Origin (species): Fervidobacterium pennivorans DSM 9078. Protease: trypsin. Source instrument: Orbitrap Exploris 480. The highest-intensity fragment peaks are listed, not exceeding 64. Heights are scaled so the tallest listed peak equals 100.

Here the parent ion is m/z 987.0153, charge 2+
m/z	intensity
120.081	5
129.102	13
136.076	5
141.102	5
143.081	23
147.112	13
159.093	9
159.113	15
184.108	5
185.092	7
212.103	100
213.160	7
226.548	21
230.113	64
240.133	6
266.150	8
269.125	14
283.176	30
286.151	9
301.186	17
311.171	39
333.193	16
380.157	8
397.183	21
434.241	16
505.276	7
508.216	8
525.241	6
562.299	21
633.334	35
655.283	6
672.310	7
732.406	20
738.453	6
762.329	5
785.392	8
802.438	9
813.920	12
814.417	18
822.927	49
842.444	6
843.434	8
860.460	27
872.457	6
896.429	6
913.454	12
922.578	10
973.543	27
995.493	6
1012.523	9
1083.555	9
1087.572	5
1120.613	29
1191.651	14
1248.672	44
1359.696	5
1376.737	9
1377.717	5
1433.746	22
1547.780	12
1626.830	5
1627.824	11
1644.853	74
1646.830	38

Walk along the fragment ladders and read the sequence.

The precursor at m/z 987.0153, charge 2+, has a neutral mass of 1972.016 Da.

Reading the y ions from the C-terminus, with water plus a proton (19.018) as the start:
y1 147.112: +128.094 = K
y2 333.193: +186.081 = W
y3 434.241: +101.048 = T
y4 505.276: +71.035 = A
y5 562.299: +57.023 = G
y6 633.334: +71.035 = A
y7 732.406: +99.072 = V
y8 860.460: +128.054 = Q
y9 973.543: +113.083 = L/I
y10 1120.613: +147.070 = F
y11 1191.651: +71.038 = A
y12 1248.672: +57.021 = G
y13 1376.737: +128.065 = Q
y14 1433.746: +57.009 = G
y15 1547.780: +114.034 = N
Whole peptide (MH+) minus the last y ion: 425.24 = unidentified residues

From a start of one proton (1.007), the b ions read from the N-terminal end:
b2 143.081: +142.074 = maybe A + A
b3 230.113: +87.032 = S

Between the cleavages of b 230.113 and y 1547.780, by the precursor mass: 196.14 = a gap that fits P + V (order open)

Partial sequence: <142.074>S<196.14>NGQGAFLQVAGATWK. L = Leu or Ile.

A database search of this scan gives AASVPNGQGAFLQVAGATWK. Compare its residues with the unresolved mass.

AA accounts for the 142.074 gap (calc. 142.074).
VP accounts for the 196.14 gap (calc. 196.121).
Total: 1972.017 Da calculated, 1972.016 Da from the precursor.

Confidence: high, 99%
Explained peaks:
  120.08 imm(F)
  129.10 y1-H2O
  143.08 b2
  147.11 y1
  159.09 imm(W)
  212.10 b3-H2O
  230.11 b3
  269.13 int(PNG)
  311.17 b4-H2O
  333.19 y2
  397.18 int(PNGQ)
  434.24 y3
  505.28 y4
  525.24 int(PNGQGA)
  562.30 y5
  633.33 y6
  732.41 y7
  813.92 y16-H2O++
  814.42 y16-NH3++
  822.93 y16++
  842.44 y8-H2O
  843.43 y8-NH3
  860.46 y8
  872.46 y17++
  973.54 y9
  1120.61 y10
  1191.65 y11
  1248.67 y12
  1359.70 y13-NH3
  1376.74 y13
  1433.75 y14
  1547.78 y15
  1626.83 y16-H2O
  1627.82 y16-NH3
  1644.85 y16